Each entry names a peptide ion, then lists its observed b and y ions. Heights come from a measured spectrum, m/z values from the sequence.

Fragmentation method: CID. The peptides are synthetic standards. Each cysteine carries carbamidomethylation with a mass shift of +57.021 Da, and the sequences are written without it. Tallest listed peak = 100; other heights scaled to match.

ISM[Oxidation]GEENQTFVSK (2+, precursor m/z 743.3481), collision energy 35
234.145 20 y2
333.213 26 y3
348.159 3 b3
405.180 3 b4
480.282 29 y4
534.223 11 b5
541.262 3 y9 2+
569.772 6 y10 2+
581.329 37 y5
643.290 100 y11 2+
663.265 14 b6
686.806 83 y12 2+
709.388 23 y6
777.308 9 b7
823.431 46 y7
905.367 14 b8
952.473 57 y8
1006.415 11 b9
1081.516 17 y9
1138.537 60 y10
1153.483 20 b10
1252.551 37 b11
1285.573 6 y11
1339.583 11 b12

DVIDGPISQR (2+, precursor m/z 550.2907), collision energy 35
175.119 1 y1
215.103 25 b2
300.677 2 y5 2+
303.178 4 y2
328.187 15 b3
329.188 3 y6 2+
386.701 4 y7 2+
390.210 22 y3
443.214 100 b4
500.235 9 b5
600.346 22 y5
657.368 42 y6
710.372 12 b7
772.395 66 y7
797.404 2 b8
885.479 24 y8
925.463 1 b9

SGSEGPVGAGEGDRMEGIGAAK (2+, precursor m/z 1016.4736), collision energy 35
346.208 12 y4
418.157 1 b5
459.293 2 y5
515.210 1 b6
516.314 21 y6
614.278 7 b7
617.298 2 y12 2+
645.357 5 y7
671.299 3 b8
681.328 2 y14 2+
694.299 1 b15 2+
709.838 9 y15 2+
742.337 5 b9
758.820 3 b16 2+
759.372 4 y16 2+
776.397 6 y8
787.331 4 b17 2+
799.358 6 b10
807.899 25 y17 2+
836.410 100 y18 2+
843.873 4 b18 2+
872.384 3 b19 2+
900.931 14 y19 2+
907.902 8 b20 2+
928.401 8 b11
932.498 51 y9
943.421 12 b21 2+
944.447 22 y20 2+
972.958 10 y21 2+
985.422 5 b12
1047.525 3 y10
1100.449 13 b13
1104.547 28 y11
1233.589 6 y12
1256.550 7 b14
1290.611 38 y13
1361.648 12 y14
1387.591 6 b15
1418.669 44 y15
1516.633 27 b16
1517.738 19 y16
1573.655 5 b17
1614.790 5 y17
1671.812 3 y18
1686.739 15 b18
1743.760 3 b19
1814.797 9 b20
1885.834 4 b21
1887.886 1 y20

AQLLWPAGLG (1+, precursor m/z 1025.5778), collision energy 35
414.235 60 y5
426.271 9 b4
600.314 43 y6
612.350 52 b5
709.403 9 b6
713.398 5 y7
780.440 6 b7
826.482 5 y8
837.462 16 b8
950.546 100 b9
954.541 2 y9

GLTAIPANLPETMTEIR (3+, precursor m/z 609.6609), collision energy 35
288.203 4 y2
325.171 6 y5 2+
343.198 7 b4
417.246 11 y3
456.282 33 b5
488.742 26 y8 2+
518.293 4 y4
545.284 7 y9 2+
553.334 7 b6
637.824 4 y11 2+
649.334 4 y5
686.350 100 y12 2+
738.414 4 b8
742.893 17 y13 2+
750.381 2 y6
778.411 13 y14 2+
828.935 17 y15 2+
976.477 9 y8

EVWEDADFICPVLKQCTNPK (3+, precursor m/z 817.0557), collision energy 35
358.208 3 y3
415.198 4 b3
438.224 4 y7 2+
494.766 4 y8 2+
544.240 3 b4
592.826 16 y10 2+
619.287 1 y5
659.267 2 b5
672.842 48 y11 2+
729.384 41 y12 2+
730.304 9 b6
747.345 4 y6
802.918 44 y13 2+
845.331 2 b7
860.431 61 y14 2+
875.440 2 y7
895.950 50 y15 2+
953.464 100 y16 2+
988.524 2 y8
992.400 4 b8
1017.985 63 y17 2+
1046.479 2 b17 2+
1087.593 8 y9
1103.501 1 b18 2+
1105.484 4 b9
1111.024 74 y18 2+

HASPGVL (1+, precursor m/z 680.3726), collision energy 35
209.103 13 b2
231.170 3 y2
288.192 1 y3
296.135 54 b3
385.245 67 y4
393.188 4 b4
450.210 4 b5
472.277 100 y5
543.314 2 y6
549.278 85 b6

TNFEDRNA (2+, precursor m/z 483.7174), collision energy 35
204.098 2 y2
216.098 22 b2
360.199 4 y3
363.166 10 b3
376.172 5 y6 2+
433.194 3 y7 2+
439.194 16 b7 2+
475.226 100 y4
492.209 2 b4
604.269 20 y5
607.236 2 b5
751.337 50 y6
763.337 2 b6

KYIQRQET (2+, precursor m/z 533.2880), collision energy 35
249.108 3 y2
292.166 12 b2
345.208 2 b5 2+
377.167 4 y3
387.709 12 y6 2+
405.250 13 b3
409.238 8 b6 2+
469.241 9 y7 2+
473.759 85 b7 2+
533.308 1 b4
661.326 46 y5
689.409 4 b5
774.410 81 y6
817.468 4 b6
937.474 100 y7

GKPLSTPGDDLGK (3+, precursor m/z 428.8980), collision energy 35
292.674 8 b6 2+
341.200 2 b7 2+
351.177 100 y7 2+
401.701 3 y8 2+
483.293 2 b5
550.285 7 y11 2+
584.340 26 b6
604.294 3 y6
701.346 18 y7

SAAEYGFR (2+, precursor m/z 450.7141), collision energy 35
159.076 30 b2
175.119 3 y1
230.114 17 b3
322.187 7 y2
336.161 2 y5 2+
359.156 27 b4
371.680 28 y6 2+
379.209 41 y3
407.198 5 y7 2+
522.219 19 b5
542.272 70 y4
579.241 3 b6
671.315 39 y5
726.309 3 b7
742.352 100 y6

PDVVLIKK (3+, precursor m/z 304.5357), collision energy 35
147.113 18 y1
194.650 21 y3 2+
213.087 24 b2
251.192 31 y4 2+
275.208 42 y2
312.155 37 b3
350.260 30 y6 2+
383.247 21 b7 2+
388.292 100 y3
407.773 100 y7 2+
411.224 96 b4
501.376 42 y4
524.308 26 b5
600.444 11 y5